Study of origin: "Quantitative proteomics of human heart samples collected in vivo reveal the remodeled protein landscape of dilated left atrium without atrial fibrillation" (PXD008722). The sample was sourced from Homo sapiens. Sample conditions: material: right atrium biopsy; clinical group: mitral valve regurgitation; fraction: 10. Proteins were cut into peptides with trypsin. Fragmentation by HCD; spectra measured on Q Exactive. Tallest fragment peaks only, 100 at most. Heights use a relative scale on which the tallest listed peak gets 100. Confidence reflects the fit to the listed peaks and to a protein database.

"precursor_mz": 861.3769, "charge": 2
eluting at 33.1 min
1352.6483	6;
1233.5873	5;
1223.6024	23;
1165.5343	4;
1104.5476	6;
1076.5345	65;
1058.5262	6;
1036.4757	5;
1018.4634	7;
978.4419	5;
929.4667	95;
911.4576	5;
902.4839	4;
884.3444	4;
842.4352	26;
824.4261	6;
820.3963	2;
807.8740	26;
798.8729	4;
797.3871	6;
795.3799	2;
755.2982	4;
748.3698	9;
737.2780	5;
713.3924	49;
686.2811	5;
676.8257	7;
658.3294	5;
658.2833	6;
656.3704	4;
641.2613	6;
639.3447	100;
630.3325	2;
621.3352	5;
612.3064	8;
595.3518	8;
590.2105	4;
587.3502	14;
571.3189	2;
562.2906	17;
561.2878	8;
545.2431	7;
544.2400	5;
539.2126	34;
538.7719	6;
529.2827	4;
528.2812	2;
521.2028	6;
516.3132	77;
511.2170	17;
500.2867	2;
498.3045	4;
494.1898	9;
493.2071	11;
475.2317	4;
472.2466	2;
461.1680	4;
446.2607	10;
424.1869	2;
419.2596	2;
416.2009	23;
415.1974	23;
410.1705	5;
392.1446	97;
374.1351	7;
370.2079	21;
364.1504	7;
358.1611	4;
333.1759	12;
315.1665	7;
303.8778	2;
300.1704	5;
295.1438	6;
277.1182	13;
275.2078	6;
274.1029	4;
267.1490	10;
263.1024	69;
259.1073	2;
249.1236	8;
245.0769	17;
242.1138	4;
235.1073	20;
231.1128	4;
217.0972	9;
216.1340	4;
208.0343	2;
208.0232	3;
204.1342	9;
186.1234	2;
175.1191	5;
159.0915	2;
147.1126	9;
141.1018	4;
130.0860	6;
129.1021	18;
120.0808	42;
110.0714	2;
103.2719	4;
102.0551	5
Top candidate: none found
Measured neutral mass: 1720.739 Da